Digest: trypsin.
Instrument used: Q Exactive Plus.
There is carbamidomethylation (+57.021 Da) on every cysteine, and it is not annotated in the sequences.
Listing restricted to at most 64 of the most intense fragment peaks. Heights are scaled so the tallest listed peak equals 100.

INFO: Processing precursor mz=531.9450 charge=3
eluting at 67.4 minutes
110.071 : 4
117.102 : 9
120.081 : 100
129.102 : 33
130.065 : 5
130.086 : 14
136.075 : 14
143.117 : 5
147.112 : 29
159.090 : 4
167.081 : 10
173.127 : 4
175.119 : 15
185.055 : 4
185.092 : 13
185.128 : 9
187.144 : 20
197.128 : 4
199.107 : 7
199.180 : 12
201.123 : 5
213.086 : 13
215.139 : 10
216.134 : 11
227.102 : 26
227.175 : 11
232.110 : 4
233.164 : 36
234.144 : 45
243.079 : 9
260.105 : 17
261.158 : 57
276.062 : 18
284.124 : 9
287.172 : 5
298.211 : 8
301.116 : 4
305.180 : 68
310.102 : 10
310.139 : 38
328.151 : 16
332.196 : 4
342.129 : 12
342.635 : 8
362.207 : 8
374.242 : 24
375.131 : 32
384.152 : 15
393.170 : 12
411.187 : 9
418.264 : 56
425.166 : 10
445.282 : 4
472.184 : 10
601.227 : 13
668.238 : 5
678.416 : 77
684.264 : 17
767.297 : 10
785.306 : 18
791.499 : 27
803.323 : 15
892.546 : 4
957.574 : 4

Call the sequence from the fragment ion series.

Precursor at m/z 531.9450 and 3+, hence neutral mass 1592.813 Da.

Here is the y series, read from the C-terminus and starting from water plus a proton (19.018):
y1 147.112: +128.094 = K
y2 234.144: +87.032 = S
y3 305.180: +71.036 = A
y4 418.264: +113.084 = L/I
y6 678.416: +260.152 = a gap, perhaps F + L/I
y7 791.499: +113.083 = L/I
y8 892.546: +101.047 = T
How far from the last y ion to MH+? 701.27 = a gap of unknown composition

b series, N-terminal end first, starting from the mass of a proton (1.007):
b2 260.105: +259.098 = a gap, perhaps C(+57.02) + V, or M + Q
b3 375.131: +115.026 = D
b4 472.184: +97.053 = P
b5 601.227: +129.043 = E
b7 803.323: +202.096 = a gap, perhaps A + M, or T + T

Across the two ladders, b 601.227 to the complement of y 892.546: 101.05 = T

Result: [259.098]DPETTL[260.152]LASK, incomplete where a mass is shown. Read L as L or I.

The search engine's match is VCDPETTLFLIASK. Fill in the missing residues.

Gap 259.098 -> VC(+57.02) (259.099)
Gap 260.152 -> FL (260.152)
Peptide mass: 1592.812 Da (calculated).

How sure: 0.99
Explained peaks: 120.081 -> immonium F, 129.102 -> y1-H2O, 130.086 -> y1-NH3, 147.112 -> y1, 185.092 -> DP-CO internal, 185.128 -> IA internal, 187.144 -> TL-CO internal, 197.128 -> TL-H2O internal, 199.107 -> PE-CO internal, 199.180 -> LI-CO internal, 201.123 -> y4-NH3(2+), 213.086 -> DP internal, 215.139 -> TL internal, 216.134 -> y2-H2O, 227.102 -> PE internal, 227.175 -> LI internal, 232.110 -> a2, 233.164 -> LF-CO internal, 234.144 -> y2, 260.105 -> b2, 261.158 -> LF internal, 276.062 -> CD internal, 287.172 -> y3-H2O, 298.211 -> LIA internal, 305.180 -> y3, 310.139 -> PET-H2O internal, 328.151 -> PET internal, 342.129 -> DPE internal, 362.207 -> TLF internal, 374.242 -> LFL internal, 375.131 -> b3, 418.264 -> y4, 445.282 -> FLIA internal, 472.184 -> b4, 601.227 -> b5, 678.416 -> y6, 684.264 -> b6-H2O, 785.306 -> b7-H2O, 791.499 -> y7, 803.323 -> b7, 892.546 -> y8